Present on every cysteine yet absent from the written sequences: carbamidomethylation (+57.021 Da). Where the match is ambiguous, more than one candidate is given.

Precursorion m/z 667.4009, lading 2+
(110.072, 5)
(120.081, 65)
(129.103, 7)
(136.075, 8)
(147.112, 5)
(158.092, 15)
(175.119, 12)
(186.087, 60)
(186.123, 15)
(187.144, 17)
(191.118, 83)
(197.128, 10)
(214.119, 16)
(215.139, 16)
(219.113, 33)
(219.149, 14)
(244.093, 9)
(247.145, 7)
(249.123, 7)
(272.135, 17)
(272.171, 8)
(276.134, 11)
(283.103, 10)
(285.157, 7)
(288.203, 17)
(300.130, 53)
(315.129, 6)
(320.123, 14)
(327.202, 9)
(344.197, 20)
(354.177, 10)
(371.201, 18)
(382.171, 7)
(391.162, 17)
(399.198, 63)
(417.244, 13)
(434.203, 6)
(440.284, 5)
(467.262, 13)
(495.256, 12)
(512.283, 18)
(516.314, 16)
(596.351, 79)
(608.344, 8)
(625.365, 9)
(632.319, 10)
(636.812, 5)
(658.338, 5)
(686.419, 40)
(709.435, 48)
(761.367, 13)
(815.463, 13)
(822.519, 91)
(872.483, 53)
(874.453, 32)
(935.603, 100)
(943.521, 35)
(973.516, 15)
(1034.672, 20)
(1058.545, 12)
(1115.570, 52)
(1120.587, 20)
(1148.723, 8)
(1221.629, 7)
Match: NANVIIIPAGVPR
Match probability: 99%
Modified residues: none; Precursor error: -0.4 ppm; Matched intensity: 50%; Bonds covered: 8 of 12; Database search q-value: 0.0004; Protein: Malate dehydrogenase, mitochondrial (PSYICH_LOCUS1346, A0A9P0CJV0); Order not shown by the fragments: N1-A2, P8-V11
Peaks accounted for: 158.09 is a2; 175.12 is y1; 186.09 is b2; 186.12 is int. NV-CO; 197.13 is int. VP; 214.12 is int. NV; 272.14 is a3; 272.17 is y2; 283.10 is b3-NH3; 285.16 is int. ANV; 300.13 is b3; 327.20 is int. NVI; 371.20 is a4; 382.17 is b4-NH3; 399.20 is b4; 440.28 is int. NVII; 495.26 is b5-NH3; 512.28 is b5; 596.35 is y6; 608.34 is b6-NH3; 625.37 is b6; 709.44 is y7; 822.52 is y8; 935.60 is y9; 1034.67 is y10; 1148.72 is y11
Further peaks fit a co-eluting peptide: AFGDAGEGLVELR (2+, m/z 667.34): 219.11 is b2; 276.13 is b3; 288.20 is y2; 391.16 is b4; 417.24 is y3; 516.31 is y4; 686.42 is y6; 815.46 is y7; 872.48 is y8; 943.52 is y9; 1058.55 is y10; 1115.57 is y11

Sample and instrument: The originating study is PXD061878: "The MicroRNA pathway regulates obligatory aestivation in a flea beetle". Material from Psylliodes chrysocephalus was analysed. Experimental condition: material: whole body, adult females (pool of 4). Protease used: trypsin. Mass spectrometer: Q Exactive. Fragmentation method: HCD.